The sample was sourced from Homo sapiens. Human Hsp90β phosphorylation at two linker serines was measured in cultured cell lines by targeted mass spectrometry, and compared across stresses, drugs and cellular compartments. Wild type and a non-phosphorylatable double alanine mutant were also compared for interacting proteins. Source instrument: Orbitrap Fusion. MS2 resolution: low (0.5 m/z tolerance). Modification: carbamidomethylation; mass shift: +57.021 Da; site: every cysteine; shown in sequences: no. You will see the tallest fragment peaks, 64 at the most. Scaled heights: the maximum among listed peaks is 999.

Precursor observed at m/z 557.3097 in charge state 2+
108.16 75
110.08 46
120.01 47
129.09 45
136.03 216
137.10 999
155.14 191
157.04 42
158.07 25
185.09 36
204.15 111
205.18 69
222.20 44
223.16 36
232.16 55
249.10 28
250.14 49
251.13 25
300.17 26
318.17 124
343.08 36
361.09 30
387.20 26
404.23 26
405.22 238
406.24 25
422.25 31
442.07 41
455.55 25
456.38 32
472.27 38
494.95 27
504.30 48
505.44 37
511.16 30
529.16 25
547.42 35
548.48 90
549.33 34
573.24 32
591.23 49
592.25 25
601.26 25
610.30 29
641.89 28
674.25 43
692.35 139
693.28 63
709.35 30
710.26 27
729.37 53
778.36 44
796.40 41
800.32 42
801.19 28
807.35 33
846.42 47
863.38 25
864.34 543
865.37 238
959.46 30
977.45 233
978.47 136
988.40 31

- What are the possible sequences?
  K(+8)IGDTSVSYK(+8) (0.99)

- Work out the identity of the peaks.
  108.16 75 n/a
110.08 46 n/a
120.01 47 n/a
129.09 45 n/a
136.03 216 imm Y
137.10 999 y1-H2O
155.14 191 y1
157.04 42 n/a
158.07 25 n/a
185.09 36 n/a
204.15 111 n/a
205.18 69 n/a
222.20 44 a2
223.16 36 n/a
232.16 55 b2-H2O
249.10 28 n/a
250.14 49 b2
251.13 25 n/a
300.17 26 y2-H2O
318.17 124 y2
343.08 36 n/a
361.09 30 n/a
387.20 26 y3-H2O
404.23 26 n/a
405.22 238 y3 or b4-NH3
406.24 25 n/a
422.25 31 b4
442.07 41 n/a
455.55 25 n/a
456.38 32 n/a
472.27 38 n/a
494.95 27 n/a
504.30 48 y4
505.44 37 n/a
511.16 30 n/a
529.16 25 n/a
547.42 35 n/a
548.48 90 parent-H2O²⁺
549.33 34 n/a
573.24 32 y5-H2O
591.23 49 y5
592.25 25 n/a
601.26 25 n/a
610.30 29 b6
641.89 28 n/a
674.25 43 y6-H2O
692.35 139 y6
693.28 63 y6 13C
709.35 30 b7
710.26 27 n/a
729.37 53 n/a
778.36 44 b8-H2O
796.40 41 b8
800.32 42 n/a
801.19 28 n/a
807.35 33 y7
846.42 47 y8-H2O
863.38 25 n/a
864.34 543 y8
865.37 238 y8 13C
959.46 30 n/a
977.45 233 y9
978.47 136 y9 13C
988.40 31 n/a